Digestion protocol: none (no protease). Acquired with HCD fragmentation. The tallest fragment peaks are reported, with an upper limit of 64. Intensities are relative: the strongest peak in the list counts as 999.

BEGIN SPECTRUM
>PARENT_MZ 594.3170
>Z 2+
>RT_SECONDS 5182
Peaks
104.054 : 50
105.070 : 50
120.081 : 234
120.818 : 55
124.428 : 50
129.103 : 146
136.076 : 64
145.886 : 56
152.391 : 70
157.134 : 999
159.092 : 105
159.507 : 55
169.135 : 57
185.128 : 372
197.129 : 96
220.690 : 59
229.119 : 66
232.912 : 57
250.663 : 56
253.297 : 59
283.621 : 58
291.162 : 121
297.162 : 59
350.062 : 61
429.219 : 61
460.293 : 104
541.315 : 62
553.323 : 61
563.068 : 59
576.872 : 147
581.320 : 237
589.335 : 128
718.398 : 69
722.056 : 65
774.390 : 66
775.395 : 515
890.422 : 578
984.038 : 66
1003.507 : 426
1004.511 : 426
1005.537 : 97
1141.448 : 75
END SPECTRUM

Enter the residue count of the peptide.
It contains 11 residues.

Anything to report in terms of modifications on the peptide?
No reportable modification.

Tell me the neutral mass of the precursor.
It comes to 1186.619 Da, via (m/z − 1.00728) × 2.

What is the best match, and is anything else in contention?
1) AILDGEEARTI [99%]

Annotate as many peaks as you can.
ion	m/z
a2	157.134
b2	185.128
LD internal	229.119
y4	460.293
y5	589.335
y7	775.395
y8	890.422
y9	1003.507
y9 M+1	1004.511

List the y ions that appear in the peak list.
y4, y5, y7, y8 and y9.